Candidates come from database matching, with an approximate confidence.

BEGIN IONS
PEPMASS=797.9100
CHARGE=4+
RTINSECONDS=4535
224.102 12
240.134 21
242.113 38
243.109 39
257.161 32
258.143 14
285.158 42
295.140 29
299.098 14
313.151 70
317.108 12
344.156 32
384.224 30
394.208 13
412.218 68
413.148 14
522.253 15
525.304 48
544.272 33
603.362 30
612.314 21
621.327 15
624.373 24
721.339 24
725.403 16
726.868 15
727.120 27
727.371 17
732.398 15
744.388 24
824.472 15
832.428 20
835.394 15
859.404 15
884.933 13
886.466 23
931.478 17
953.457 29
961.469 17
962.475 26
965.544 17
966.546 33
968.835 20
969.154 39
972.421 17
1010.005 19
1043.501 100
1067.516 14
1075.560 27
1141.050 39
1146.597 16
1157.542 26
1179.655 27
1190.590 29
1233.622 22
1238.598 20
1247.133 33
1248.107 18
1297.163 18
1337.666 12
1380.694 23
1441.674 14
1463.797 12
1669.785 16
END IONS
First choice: GNIPGSAVLVFDIHVIDFHNPSDSISITSH
Confidence: 99%
Modifications: none | Chemical formula: C143H218N38O45 | Error: +5.3 ppm | Bond coverage: 16 of 29 | From protein: Peptidyl-prolyl cis-trans isomerase FKBP9 (FKBP9, O95302) | Protein's organism: Homo sapiens | Measured neutral mass: 3187.611 Da | Residues whose order the peaks leave open: G1-I3, P4-V8, I16-D17, F18-H19, P21-D23, S24-I25, S26-I27, S29-H30
Fragment ions: y(2) at 243.109, y(3) at 344.156, y(5) at 544.272, y(7) at 744.388, y(10) at 1043.501, y(10)²⁺ at 522.253, y(11) at 1157.542, y(13) at 1441.674, y(13)²⁺ at 721.339, y(15) at 1669.785, y(15)²⁺ at 835.394, y(16)²⁺ at 884.933, y(17)²⁺ at 953.457, y(18)²⁺ at 1010.005, y(19)²⁺ at 1067.516, y(20)²⁺ at 1141.050, y(21)²⁺ at 1190.590, y(22)²⁺ at 1247.133, y(27)³⁺ at 968.835, y(27)⁴⁺ at 726.868, b(3) at 285.158, y(22)-NH3²⁺ at 1238.598, a(3) at 257.161, int(PGS-H2O) at 224.102, int(SAV-H2O) at 240.134, int(PGS) at 242.113, int(SAV) at 258.143, int(PGSA) at 313.151, int(PGSAV) at 412.218, int(PGSAVL) at 525.304, y(27)⁴⁺+i at 727.120, y(27)⁴⁺+2i at 727.371

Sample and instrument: The origin of the sample is Homo sapiens. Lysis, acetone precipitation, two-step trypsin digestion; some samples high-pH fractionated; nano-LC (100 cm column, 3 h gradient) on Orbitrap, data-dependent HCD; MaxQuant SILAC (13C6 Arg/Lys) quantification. Conditions of this sample: strain: HCA2-hTert; material: primary fibroblasts; genotype: ATG7 knockout; treatment: heavy SILAC labeling (13C6 Arg, 13C6 Lys); time: 2 days of labeling; medium: SILAC MEM with 15% dialyzed FBS; setting: confluent quiescent culture. Fragmentation mode: HCD.